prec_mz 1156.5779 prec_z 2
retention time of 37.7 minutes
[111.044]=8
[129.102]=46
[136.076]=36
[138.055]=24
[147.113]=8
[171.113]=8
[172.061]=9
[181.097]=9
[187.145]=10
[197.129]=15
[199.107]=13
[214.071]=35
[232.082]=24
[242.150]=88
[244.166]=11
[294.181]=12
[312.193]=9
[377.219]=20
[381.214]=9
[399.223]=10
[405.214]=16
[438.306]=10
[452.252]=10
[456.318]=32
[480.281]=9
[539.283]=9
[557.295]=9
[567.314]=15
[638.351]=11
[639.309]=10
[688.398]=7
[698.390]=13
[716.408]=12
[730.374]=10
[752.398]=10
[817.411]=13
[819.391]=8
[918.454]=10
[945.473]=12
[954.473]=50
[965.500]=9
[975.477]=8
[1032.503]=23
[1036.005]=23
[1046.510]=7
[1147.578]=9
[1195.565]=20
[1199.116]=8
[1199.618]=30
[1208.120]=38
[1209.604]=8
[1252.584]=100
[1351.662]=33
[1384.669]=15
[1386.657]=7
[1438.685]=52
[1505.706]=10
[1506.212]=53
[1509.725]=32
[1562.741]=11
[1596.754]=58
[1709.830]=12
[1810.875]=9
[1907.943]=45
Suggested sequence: GALYPTLSASVGYNTSYSSFVK
Confidence: 0.98
Mass error: +1.7 ppm
Bonds covered: 17 of 21
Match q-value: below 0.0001
Protein match: Outer membrane efflux protein (Celly_1894, F0RCM0)
Protein positions: 276-297
Organism: Cellulophaga lytica
Precursor neutral mass: 2311.141 Da
Residues whose order the peaks leave open: G1-L3, S19-V21
Explained peaks:
147.113: y(1)
480.281: y(4)
567.314: y(5)
730.374: y(6)
817.411: y(7)
918.454: y(8)
1032.503: y(9)
1195.565: y(10)
1252.584: y(11)
1351.662: y(12)
1438.685: y(13)
1509.725: y(14)
1596.754: y(15)
1709.830: y(16)
1810.875: y(17)
1907.943: y(18)
954.473: y(18)^2+
1036.005: y(19)^2+
242.150: b(3)
405.214: b(4)
129.102: y(1)-H2O
945.473: y(18)-H2O^2+
698.390: b(7)-H2O
377.219: a(4)
1147.578: prec-H2O^2+
171.113: int. PT-CO
181.097: int. PT-H2O
199.107: int. PT
294.181: int. PTL-H2O
312.193: int. PTL
399.223: int. PTLS
557.295: int. PTLSAS
136.076: immonium Y

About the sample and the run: Species listed for the study: Cellulophaga lytica and Pseudosulfitobacter pseudonitzschiae. The sample: material: cells from agar colonies; medium: RMAR agar (1.2% agar). Enzyme used for proteolysis: trypsin. Instrument: Orbitrap Exploris 480 (fragmentation by HCD).